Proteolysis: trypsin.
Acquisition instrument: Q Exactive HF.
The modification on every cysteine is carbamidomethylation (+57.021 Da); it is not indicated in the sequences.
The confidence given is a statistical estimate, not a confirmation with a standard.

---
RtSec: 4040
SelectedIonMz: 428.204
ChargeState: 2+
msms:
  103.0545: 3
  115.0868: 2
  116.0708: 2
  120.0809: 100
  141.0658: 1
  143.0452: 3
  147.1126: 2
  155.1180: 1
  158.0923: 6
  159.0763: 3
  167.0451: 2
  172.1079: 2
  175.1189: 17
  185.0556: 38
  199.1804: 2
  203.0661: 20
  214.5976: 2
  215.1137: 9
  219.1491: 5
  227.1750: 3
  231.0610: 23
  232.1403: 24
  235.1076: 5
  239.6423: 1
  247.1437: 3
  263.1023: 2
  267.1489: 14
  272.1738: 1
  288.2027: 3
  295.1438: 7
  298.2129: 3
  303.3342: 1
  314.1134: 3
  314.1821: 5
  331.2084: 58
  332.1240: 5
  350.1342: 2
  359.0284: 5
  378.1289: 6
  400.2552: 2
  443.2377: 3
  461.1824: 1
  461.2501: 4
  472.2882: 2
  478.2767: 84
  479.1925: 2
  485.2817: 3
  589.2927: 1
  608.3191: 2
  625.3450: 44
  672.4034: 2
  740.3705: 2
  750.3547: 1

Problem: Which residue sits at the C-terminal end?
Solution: Arginine, i.e. R.

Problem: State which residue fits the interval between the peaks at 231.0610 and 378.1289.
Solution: Difference 147.0679, in line with phenylalanine (F) (residue mass 147.0684).

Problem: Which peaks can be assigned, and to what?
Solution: 120.0809 immonium F, 158.0923 y1-NH3, 175.1189 y1, 203.0661 a2, 215.1137 y2-NH3, 219.1491 int FV-CO, 231.0610 b2, 232.1403 y2, 235.1076 int DF-CO, 239.6423 y4^2, 247.1437 int FV, 263.1023 int DF, 267.1489 int FF-CO, 295.1438 int FF, 314.1821 y3-NH3, 331.2084 y3, 350.1342 a3, 378.1289 b3, 461.2501 y4-NH3, 478.2767 y4, 608.3191 y5-NH3, 625.3450 y5, 740.3705 y6

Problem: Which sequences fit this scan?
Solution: DDFFVGR
Estimated confidence: near certain
Alternative assignments: n/a

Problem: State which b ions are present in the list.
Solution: b2 and b3.